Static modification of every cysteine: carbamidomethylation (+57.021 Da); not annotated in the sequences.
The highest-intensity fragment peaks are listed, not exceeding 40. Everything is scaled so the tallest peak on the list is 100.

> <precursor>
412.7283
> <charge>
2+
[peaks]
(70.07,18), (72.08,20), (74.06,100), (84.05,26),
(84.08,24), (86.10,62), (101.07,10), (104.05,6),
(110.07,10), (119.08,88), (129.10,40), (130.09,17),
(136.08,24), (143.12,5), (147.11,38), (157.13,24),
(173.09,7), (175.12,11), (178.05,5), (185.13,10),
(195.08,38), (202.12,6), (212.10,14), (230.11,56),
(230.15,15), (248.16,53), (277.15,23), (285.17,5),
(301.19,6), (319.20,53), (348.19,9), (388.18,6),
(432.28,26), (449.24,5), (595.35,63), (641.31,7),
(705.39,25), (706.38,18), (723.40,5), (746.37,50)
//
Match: TQYLATK, 0.99
Modifications: none; Formula: C37H61N9O12; Calculated monoisotopic mass: 823.4440 Da; Precursor error: -2.3 ppm; Bonds covered: 6 of 6; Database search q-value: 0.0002; Measured neutral mass: 823.442 Da
Peak identities:
74.06	a1
84.05	imm(Q-NH3)
84.08	imm(K-NH3)
86.10	imm(L/I)
101.07	imm(Q)
129.10	y1-H2O
130.09	y1-NH3
136.08	imm(Y)
147.11	y1
157.13	int(LA-CO)
173.09	int(AT)
185.13	int(LA)
202.12	a2
212.10	b2-H2O
230.11	b2
230.15	y2-H2O
248.16	y2
277.15	int(YL)
301.19	y3-H2O
319.20	y3
348.19	int(YLA)
432.28	y4
449.24	int(YLAT)
595.35	y5
705.39	y6-H2O
706.38	y6-NH3
723.40	y6

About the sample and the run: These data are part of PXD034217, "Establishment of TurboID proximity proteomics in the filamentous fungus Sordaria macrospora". This one is from Sordaria macrospora. Experimental condition: material: mycelium; medium: Sordaria Westergaard's medium with 50 nM biotin and 40 mg/L arginine; time: 4 days growth; treatment: biotin boost 10 µM, 30 min; extract: biotin affinity purification (Strep-Tactin). The digesting enzyme was trypsin. The mass spectrometer used for acquisition was Q Exactive HF. These are deconvoluted peaks, so an ion of higher charge, the precursor included, can appear at its 1+ m/z.